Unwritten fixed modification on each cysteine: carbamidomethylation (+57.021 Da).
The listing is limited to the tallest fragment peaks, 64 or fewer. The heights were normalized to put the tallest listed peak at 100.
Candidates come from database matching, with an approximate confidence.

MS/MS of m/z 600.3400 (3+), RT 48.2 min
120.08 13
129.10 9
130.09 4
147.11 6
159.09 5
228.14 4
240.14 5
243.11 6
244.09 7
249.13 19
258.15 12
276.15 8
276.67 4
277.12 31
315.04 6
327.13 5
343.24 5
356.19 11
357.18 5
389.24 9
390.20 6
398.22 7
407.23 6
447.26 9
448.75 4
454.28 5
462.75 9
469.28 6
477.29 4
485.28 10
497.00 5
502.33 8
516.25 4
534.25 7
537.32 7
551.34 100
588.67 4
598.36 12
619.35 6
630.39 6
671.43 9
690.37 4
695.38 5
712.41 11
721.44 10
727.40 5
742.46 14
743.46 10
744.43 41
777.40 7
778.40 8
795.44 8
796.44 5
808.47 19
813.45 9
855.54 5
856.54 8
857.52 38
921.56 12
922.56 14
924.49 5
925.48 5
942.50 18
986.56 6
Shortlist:
  KINEINTEINQLIEK, confident, 99%
Mods: none
Precursor error: +8.1 ppm
Explained intensity: 41%
Bonds covered: 11 of 14
Precursor neutral mass: 1797.998 Da
Ions assigned: y1-H2O (129.10) | y1-NH3 (130.09) | y1 (147.11) | y2-H2O (258.15) | y2 (276.15) | int INQ (356.19) | int INE (357.18) | y3 (389.24) | b7-H2O(2+) (398.22) | b7(2+) (407.23) | b8-H2O(2+) (462.75) | int INQL (469.28) | b4 (485.28) | y4 (502.33) | b5 (598.36) | y5 (630.39) | b6-NH3 (695.38) | b6 (712.41) | y6-NH3 (727.40) | y6 (744.43) | b7-H2O (795.44) | b7 (813.45) | y7 (857.52) | b8-H2O (924.49) | b8-NH3 (925.48) | b8 (942.50) | y8 (986.56)

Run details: Sample origin: Homo sapiens. Fragmentation used: HCD.